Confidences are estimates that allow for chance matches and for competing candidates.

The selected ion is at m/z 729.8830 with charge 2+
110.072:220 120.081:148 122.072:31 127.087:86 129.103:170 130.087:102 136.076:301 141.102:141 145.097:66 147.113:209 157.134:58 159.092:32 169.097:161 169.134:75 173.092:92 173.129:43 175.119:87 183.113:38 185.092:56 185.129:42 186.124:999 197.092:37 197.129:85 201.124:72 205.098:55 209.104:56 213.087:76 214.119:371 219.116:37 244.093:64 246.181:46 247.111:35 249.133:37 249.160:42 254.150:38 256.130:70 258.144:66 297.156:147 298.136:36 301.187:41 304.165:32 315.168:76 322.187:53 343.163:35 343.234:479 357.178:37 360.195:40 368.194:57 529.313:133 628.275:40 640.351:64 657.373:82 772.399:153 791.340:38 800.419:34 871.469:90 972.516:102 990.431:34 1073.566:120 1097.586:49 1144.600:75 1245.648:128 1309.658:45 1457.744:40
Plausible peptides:
  NVTATTVDQWPVK (0.99)
Elemental formula: C65H103N17O21; Theoretical neutral mass: 1457.7514 Da; Bond coverage: 11 of 12; Measured neutral mass: 1457.751 Da; Residues whose order the peaks leave open: N1-V2
Explained peaks: 186.12 (a2), 343.23 (y3), 214.12 (b2), 147.11 (y1), 129.10 (y1-H2O), 772.40 (y6), 297.16 (b3-H2O), 529.31 (y4), 1245.65 (y11), 1073.57 (y9), 972.52 (y8), 130.09 (y1-NH3), 173.09 (int(TA)), 871.47 (y7), 197.13 (int(PV)), 657.37 (y5), 315.17 (b3), 169.13 (int(PV-CO)), 1144.60 (y10), 201.12 (int(VT)), 145.10 (int(TA-CO)), 640.35 (y5-NH3), 244.09 (int(DQ)), 368.19 (b4-H2O), 246.18 (y2), 173.13 (int(VT-CO)), 183.11 (int(VT-H2O)), 197.09 (b2-NH3), 298.14 (b3-NH3), 343.16 (int(VDQ)), 159.09 (imm(W))

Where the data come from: Organisms in this study: Spodoptera frugiperda and Trichoplusia ni. The enzyme used for digestion was trypsin. The software merged each recognised isotope cluster into one peak at charge 1.